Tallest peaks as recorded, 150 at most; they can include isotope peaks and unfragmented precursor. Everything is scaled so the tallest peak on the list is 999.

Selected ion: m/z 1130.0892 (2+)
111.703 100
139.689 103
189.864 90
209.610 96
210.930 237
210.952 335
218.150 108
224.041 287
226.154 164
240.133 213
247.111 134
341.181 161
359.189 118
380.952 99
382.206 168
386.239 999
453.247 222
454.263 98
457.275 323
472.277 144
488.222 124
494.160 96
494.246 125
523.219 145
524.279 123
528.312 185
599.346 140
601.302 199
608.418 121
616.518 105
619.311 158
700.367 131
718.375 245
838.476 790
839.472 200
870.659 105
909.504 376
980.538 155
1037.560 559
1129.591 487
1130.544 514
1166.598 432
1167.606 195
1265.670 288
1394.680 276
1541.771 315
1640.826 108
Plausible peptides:
1) TGSLIM[+15.9949]VFEVEGAAPAAAAAPAAK, probability 99%
Mods: oxidation on M6
Molecular formula: C100H163N25O32S
Theoretical neutral mass: 2258.1617 Da
Share of listed intensity explained: 63%
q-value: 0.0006
Identified fragments:
mz,ion
218.150,y2
240.133,AAP internal
247.111,M[+15.9949]V internal
341.181,b4-H2O
359.189,b4
382.206,PAAAA internal
386.239,y4
454.263,b5-H2O
457.275,y5
472.277,b5
523.219,M[+15.9949]VFE internal
528.312,y6
599.346,y7
601.302,b6-H2O
619.311,b6
700.367,b7-H2O
718.375,b7
838.476,y10
909.504,y11
980.538,y12
1037.560,y13
1166.598,y14
1167.606,y14 iso1
1265.670,y15
1541.771,y17
1640.826,y18

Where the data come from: Enzyme used for proteolysis: trypsin. Spectrometer: Q Exactive HF.